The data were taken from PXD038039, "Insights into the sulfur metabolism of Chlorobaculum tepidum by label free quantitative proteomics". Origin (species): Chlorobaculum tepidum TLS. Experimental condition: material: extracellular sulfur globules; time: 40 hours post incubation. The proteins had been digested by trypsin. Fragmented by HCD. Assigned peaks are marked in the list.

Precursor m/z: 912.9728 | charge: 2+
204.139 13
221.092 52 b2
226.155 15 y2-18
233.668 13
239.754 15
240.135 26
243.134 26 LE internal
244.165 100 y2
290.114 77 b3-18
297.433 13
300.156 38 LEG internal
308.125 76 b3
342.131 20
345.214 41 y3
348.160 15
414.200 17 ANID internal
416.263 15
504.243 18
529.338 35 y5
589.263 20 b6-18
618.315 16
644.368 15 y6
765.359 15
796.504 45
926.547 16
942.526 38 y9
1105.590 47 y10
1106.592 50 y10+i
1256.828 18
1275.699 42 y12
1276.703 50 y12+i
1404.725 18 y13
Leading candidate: YGSLEGIYANIDALTPK (99%)
Theoretical neutral mass: 1823.9305 Da | Error: +0.3 ppm | Precursor neutral mass: 1823.931 Da | Stretches of unproven order: Y1-G2, G6-I7, A9-I11, A13-L14, P16-K17